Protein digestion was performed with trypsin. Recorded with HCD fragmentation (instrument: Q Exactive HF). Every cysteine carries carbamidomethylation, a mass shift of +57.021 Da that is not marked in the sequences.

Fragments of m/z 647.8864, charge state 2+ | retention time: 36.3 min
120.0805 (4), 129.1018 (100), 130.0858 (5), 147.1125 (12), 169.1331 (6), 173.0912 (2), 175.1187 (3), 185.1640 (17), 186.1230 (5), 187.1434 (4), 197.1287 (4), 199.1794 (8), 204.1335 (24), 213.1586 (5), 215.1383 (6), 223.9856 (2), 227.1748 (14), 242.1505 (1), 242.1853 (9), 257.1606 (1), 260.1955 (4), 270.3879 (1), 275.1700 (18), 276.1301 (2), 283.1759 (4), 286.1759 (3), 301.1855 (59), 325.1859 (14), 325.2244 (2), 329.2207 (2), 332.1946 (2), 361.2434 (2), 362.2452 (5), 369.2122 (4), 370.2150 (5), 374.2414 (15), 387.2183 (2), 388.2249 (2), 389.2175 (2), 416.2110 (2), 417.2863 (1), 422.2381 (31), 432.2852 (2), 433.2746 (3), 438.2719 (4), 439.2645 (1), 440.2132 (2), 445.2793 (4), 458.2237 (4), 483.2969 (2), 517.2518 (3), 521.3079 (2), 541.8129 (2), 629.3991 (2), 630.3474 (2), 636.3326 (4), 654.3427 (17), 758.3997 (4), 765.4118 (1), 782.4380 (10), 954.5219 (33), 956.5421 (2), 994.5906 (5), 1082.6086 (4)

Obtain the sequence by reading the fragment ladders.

The precursor, m/z 647.8864 with charge state 2+, has neutral mass 1293.758 Da.

y series, read from the C-terminus, starting from water plus a proton (19.018):
y1 147.1125: +128.0947 = K
y2 204.1335: +57.0210 = G
y3 301.1855: +97.0520 = P
y4 416.2110: +115.0255 = D
y5 517.2518: +101.0408 = T
y6 630.3474: +113.0956 = L/I
y7 758.3997: +128.0523 = Q
y9 954.5219: +196.1222 = a gap consistent with P + V
y10 1082.6086: +128.0867 = K
The gap from the last y ion to the whole peptide (MH+) is 212.16, which corresponds to a gap consistent with L/I + V

The b ions, taken from the N-terminus, build up from a proton (1.007):
b2 213.1586: +212.1513 = a gap consistent with L/I + V
b(n) 994.5906: +781.4320 = a stretch that the mass alone does not identify
Step from the final b ion to the whole peptide (MH+ - H2O): 282.16 = a stretch that the mass alone does not identify

These steps get as far as (212.1513 Da)K(196.1222 Da)QLTDPGK, leaving the gaps open. I and L are not distinguished.

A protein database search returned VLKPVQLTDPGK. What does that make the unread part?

Gap 212.1513 -> VL (212.152)
Gap 196.1222 -> PV (196.121)
The peptide's calculated mass is 1293.766 Da.

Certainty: near certain
Peak annotations: 129.1018 -> y1-H2O | 301.1855 -> y3 | 954.5219 -> y9 | 204.1335 -> y2 | 654.3427 -> PVQLTD internal | 185.1640 -> a2 | 325.1859 -> PVQ internal | 147.1125 -> y1 | 130.0858 -> y1-NH3 | 186.1230 -> y2-H2O | 994.5906 -> b9 | 213.1586 -> b2 | 438.2719 -> PVQL internal | 758.3997 -> y7 | 1082.6086 -> y10 | 458.2237 -> QLTD internal | 283.1759 -> y3-H2O | 517.2518 -> y5 | 630.3474 -> y6 | 416.2110 -> y4 | 541.8129 -> y10^2 | 325.2244 -> KPV internal